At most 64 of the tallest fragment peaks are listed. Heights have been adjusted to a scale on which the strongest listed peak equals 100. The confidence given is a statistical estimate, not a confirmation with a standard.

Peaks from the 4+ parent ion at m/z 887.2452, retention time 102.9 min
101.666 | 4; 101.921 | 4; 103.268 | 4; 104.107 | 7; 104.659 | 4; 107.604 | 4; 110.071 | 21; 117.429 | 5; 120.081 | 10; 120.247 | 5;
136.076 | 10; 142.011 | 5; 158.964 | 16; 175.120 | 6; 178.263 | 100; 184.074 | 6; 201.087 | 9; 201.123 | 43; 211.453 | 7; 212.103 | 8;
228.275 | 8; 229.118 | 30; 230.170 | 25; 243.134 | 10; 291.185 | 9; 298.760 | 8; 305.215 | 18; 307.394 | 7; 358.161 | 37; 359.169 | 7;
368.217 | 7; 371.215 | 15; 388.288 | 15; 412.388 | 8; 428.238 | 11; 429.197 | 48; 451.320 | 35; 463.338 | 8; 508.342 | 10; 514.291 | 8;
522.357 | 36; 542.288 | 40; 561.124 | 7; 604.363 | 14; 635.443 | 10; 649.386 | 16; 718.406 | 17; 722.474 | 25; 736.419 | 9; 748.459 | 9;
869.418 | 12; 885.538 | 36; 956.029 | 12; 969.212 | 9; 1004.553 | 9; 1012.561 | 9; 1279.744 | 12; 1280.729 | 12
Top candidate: DLEALVTDK(tmtpro)SFIGQQFAVGSHIYSIAK(tmtpro) (0.90)
Mods: a TMTpro tag on K9 and a TMTpro tag on K27
Molecular formula: C150[13C]14H259N35[15N]4O47
Precursor error: +2.5 ppm
Explained intensity: 54%
Protein: Phosphoglucomutase-like protein 5 (Pgm5, Q8BZF8)
Protein positions: 449-475
Neutral mass: 3544.952 Da
Fragment ions: y1 = 451.320; y2 = 522.357; y3 = 635.443; y4 = 722.474; y5 = 885.538; y9 = 1279.744; y21³⁺ = 969.212; b2 = 229.118; b3 = 358.161; b4 = 429.197; b5 = 542.288; a2 = 201.123; a5 = 514.291; internal EA = 201.087; internal LE = 243.134; internal TDK(tmtpro) = 649.386; internal TDK(tmtpro)S = 736.419; internal VTDK(tmtpro) = 748.459; imm(H) = 110.071; imm(F) = 120.081; imm(Y) = 136.076; cleaved tag = 305.215

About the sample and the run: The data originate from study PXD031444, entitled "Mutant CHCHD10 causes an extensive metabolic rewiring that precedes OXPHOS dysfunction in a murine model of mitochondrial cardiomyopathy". The sample under study is from Mus musculus. Sample conditions: material: heart. Digestion was done with trypsin. Setup: Orbitrap Fusion Lumos, HCD.